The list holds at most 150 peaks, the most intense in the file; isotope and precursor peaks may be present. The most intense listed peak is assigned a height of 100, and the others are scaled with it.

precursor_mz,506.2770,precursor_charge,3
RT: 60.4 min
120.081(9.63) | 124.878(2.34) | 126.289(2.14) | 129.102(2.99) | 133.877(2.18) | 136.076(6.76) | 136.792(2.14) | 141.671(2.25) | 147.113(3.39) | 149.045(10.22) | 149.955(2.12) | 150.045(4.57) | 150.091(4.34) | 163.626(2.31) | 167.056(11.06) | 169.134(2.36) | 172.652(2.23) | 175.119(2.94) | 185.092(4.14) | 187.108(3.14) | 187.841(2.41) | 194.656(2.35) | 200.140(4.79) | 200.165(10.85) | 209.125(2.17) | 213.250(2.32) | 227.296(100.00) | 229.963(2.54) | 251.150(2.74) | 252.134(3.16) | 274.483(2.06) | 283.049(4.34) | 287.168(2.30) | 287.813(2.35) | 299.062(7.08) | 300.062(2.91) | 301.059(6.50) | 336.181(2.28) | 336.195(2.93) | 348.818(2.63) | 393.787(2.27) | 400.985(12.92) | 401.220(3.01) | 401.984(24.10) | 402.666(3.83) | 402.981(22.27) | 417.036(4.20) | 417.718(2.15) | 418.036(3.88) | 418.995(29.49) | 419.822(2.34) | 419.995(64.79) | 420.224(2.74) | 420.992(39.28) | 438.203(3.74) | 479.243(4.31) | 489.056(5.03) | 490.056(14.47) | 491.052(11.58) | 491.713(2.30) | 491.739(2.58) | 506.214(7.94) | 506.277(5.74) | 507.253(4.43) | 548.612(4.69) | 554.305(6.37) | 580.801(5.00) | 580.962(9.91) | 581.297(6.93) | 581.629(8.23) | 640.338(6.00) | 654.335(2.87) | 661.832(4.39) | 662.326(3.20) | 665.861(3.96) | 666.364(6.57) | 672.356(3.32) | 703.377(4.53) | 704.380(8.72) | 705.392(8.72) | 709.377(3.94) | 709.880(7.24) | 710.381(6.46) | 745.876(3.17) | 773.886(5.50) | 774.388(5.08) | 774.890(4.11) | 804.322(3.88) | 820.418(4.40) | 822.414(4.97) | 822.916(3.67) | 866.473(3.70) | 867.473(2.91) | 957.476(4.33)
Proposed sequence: VSFLLHDPSNFLK (90%)
Modified residues: none; Theoretical neutral mass: 1515.8086 Da; Precursor mass error: +0.4 ppm; Matched intensity: 8%; Backbone bonds with an ion: 6 of 12; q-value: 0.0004; Protein match: Transmembrane protein 130 (TMEM130, Q8N3G9); Species: Homo sapiens; Order taken from the database: F3-L5, P8-L12
Fragment matches: 120.081 Imm-F, 705.392 y(6), 506.277 parent(3+), 820.418 y(7), 957.476 y(8), 479.243 y(8)(2+), 665.861 y(11)(2+), 709.377 y(12)(2+), 147.113 y(1), 187.108 b(2), 129.102 y(1)-18

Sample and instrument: The sample under study is from Homo sapiens. The proteins had been digested by trypsin. The fragmentation method was HCD, and the measurements were made on Orbitrap Exploris 480.